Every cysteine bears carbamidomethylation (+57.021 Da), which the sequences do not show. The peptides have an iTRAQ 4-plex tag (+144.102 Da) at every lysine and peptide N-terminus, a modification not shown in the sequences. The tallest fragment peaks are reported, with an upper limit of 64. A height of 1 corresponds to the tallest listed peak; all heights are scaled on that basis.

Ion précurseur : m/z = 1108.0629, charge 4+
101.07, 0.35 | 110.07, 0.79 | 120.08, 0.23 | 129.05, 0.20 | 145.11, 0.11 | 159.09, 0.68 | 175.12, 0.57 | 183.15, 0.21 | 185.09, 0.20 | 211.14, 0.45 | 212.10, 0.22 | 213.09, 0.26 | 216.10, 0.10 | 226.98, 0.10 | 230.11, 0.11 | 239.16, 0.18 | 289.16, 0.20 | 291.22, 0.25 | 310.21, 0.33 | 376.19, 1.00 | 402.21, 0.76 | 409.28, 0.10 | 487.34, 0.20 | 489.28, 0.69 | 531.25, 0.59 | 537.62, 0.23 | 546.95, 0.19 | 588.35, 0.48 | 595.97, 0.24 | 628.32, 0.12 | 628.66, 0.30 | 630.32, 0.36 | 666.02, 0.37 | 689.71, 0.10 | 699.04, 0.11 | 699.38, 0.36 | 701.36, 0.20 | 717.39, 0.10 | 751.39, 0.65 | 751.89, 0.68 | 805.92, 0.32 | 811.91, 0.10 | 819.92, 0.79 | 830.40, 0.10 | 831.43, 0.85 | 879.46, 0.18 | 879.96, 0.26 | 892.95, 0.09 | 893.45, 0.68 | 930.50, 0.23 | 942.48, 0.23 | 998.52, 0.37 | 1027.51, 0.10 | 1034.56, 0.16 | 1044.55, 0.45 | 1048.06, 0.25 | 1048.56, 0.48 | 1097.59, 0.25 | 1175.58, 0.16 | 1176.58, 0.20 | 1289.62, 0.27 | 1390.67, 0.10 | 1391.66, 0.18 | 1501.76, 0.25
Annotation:
- y1 +R, 175.12
- y2 +N, 289.16
- y3 +S, 376.19
- y4 +I, 489.28
- y5 +V, 588.35
- y6 +E, 717.39
- y7 +N, 831.43
- y8 +V, 930.50
- y9 +N, 1044.55
- y10 +M, 1175.58
- y11 +N, 1289.62
- y12 +T, 1390.67
- b3 +AAD, 402.21
- b4 +E, 531.25
- b5 +V, 630.32
- b6 +A, 701.36
- b7 +E, 830.40
- b12, 1501.76
- b12++, 751.39
- b13++ +H, 819.92
- b13+++, 546.95
- b14++ +F, 893.45
- b14+++, 595.97
- b15+++ +P, 628.32
- b16++ +L, 998.52
- b16+++, 666.02
- b17++ +V, 1048.06
- b17+++, 699.04
- b18++ +V, 1097.59
- y6-H2O, 699.38
- y9-NH3, 1027.51
- int. PL-CO, 183.15
- int. PL, 211.14
- int. QT-H2O, 212.10
- int. TN, 216.10
- int. QT, 230.11
- int. PLV, 310.21
- int. PLVV, 409.28
- imm Q, 101.07
- imm H, 110.07
- imm F, 120.08
- imm W, 159.09
- cleaved tag, 145.11
- b12++ isotope, 751.89
- b17++ isotope, 1048.56
- y10 isotope, 1176.58
Candidate: AADEVAEGKLNDHFPLVVWQTGSGTQTNMNVNEVISNR
Confidence: secure, 99%
Alternatives: none close
PTMs: only the fixed ones
Precursor mass error: +4.8 ppm
Intensity explained: 83%
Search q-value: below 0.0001
Protein: Fumarate hydratase, mitochondrial (Fh, P97807)
Organism: Mus musculus
Measured neutral mass: 4428.222 Da

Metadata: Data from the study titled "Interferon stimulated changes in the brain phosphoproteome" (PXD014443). Organism of origin: Mus musculus. Urea/thiourea lysis, reduction/alkylation, trypsin digestion, 4-plex iTRAQ labelling, phosphopeptide enrichment into single, multi and non-phosphorylated pools, offline HILIC fractionation (10 fractions), DDA on Q Exactive Plus. Sample details: material: primary astrocytes; extract: singly phosphorylated peptides; fraction: 2. The proteins underwent trypsin digestion.